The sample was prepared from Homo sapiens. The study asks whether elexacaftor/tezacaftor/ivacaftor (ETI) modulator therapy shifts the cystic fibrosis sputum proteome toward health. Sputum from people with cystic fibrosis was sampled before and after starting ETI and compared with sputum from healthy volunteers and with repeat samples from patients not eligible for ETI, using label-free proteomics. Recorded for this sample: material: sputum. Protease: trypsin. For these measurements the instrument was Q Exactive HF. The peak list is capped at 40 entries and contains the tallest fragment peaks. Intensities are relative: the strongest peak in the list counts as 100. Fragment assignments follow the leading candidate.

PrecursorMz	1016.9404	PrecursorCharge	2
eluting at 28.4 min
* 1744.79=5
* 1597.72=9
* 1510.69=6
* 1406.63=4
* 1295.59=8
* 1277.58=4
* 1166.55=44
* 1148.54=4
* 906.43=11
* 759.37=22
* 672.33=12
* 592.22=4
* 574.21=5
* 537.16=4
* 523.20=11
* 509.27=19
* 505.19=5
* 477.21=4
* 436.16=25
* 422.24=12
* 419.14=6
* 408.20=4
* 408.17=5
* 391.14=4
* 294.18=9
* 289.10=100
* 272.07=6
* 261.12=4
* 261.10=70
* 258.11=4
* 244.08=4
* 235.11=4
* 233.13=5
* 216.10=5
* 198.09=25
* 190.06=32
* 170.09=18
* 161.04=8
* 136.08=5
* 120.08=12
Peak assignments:
120.08 → imm. F
136.08 → imm. Y
190.06 → a1
198.09 → int. SQ-H2O
216.10 → int. SQ
233.13 → int. PY-CO
235.11 → int. FS
258.11 → int. QE
261.10 → a2
261.12 → int. PY
289.10 → b2
294.18 → y2
422.24 → y4
436.16 → b3
505.19 → b4-H2O
509.27 → y5
523.20 → b4
592.22 → b5-H2O
672.33 → y6
759.37 → y7
906.43 → y8
1148.54 → y10-H2O
1166.55 → y10
1277.58 → y11-H2O
1295.59 → y11
1406.63 → y12-NH3
1510.69 → y13
1597.72 → y14
1744.79 → y15
Match: [Carbamidomethyl]-C[Carbamidomethyl]AFSSQEPYFSYSGAFK
ID confidence: 55%
Not ruled out: none of these [45%]
Neutral mass: 2031.866 Da